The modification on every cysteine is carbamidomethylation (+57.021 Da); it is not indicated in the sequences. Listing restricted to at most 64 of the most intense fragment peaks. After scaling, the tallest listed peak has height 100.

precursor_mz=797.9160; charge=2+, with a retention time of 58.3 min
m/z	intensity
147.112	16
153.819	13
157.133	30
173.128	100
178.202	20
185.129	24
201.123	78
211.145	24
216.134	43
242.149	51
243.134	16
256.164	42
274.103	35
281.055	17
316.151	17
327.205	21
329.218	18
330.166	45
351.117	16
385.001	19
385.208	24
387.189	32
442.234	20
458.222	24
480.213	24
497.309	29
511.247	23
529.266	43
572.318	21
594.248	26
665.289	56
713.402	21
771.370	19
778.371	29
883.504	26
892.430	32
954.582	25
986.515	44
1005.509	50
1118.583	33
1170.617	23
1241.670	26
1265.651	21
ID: SIEFLLNIANSMDK, probability 90%
Modified residues: none | Elemental formula: C70H115N17O23S | Precursor error: +6.4 ppm | Backbone bonds with an ion: 10 of 13 | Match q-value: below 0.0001 | Measured neutral mass: 1593.817 Da
Identified fragments: 147.112 -> y1; 157.133 -> int. IA-CO; 173.128 -> a2; 185.129 -> int. IA; 201.123 -> b2; 243.134 -> int. IE; 330.166 -> b3; 480.213 -> y4; 594.248 -> y5; 665.289 -> y6; 778.371 -> y7; 892.430 -> y8; 1005.509 -> y9; 1118.583 -> y10; 1265.651 -> y11

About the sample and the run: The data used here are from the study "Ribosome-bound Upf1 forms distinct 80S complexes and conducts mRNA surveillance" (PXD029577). The origin of the sample is Saccharomyces cerevisiae. RNase I-digested lysates; anti-FLAG immunopurification of ribosomes; sucrose cushion pelleting; short SDS-PAGE, in-gel trypsin digestion; nanoLC C18 reversed-phase, 60 min gradient; data-dependent HCD MS/MS on Orbitrap Fusion Lumos or Q Exactive. Experimental condition: method: Orbitrap Fusion Lumos, C-terminal FLAG tag dataset. Enzyme: trypsin.